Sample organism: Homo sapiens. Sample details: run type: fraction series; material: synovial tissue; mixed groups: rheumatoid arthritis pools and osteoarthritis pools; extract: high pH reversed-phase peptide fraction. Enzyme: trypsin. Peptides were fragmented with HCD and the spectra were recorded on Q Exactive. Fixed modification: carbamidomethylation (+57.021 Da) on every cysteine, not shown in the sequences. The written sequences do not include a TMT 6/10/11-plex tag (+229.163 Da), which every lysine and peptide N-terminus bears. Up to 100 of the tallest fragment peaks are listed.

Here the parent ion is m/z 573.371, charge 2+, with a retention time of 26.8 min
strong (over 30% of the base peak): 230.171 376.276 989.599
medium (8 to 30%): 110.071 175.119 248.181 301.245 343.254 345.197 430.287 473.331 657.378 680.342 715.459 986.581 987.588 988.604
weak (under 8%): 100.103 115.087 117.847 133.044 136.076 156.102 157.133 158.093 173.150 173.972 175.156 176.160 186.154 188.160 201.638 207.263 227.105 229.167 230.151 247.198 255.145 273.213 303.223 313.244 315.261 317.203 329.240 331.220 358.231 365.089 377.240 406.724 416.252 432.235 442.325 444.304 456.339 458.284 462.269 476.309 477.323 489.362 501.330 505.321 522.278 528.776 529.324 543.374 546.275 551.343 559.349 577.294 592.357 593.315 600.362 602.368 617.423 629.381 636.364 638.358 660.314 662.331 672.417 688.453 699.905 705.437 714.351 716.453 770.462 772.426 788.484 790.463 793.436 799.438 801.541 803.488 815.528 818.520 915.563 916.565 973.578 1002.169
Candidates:
#1 LGEAGIK (90%)
Elemental formula: C46[13C]8H94N10[15N]2O14
Calculated mass: 1144.7222 Da
Matched intensity: 34%
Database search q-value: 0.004
Protein: Arsenite methyltransferase (AS3MT, Q9HBK9)
Protein positions: 139-145
Peaks accounted for:
230.171	cleaved tag
376.276	y1
657.378	b5
343.254	b1
529.324	b3
315.261	a1
489.362	y2
770.462	b6
617.423	y4
803.488	y6
629.381	a5
600.362	b4
501.330	a3
Probable second peptide in the scan: YEASILTHDSSIR (3+, m/z 574.31): y1 175.119, y4 462.269, b2 522.278, y5 577.294, b3 593.315, y6 714.351, b5 793.436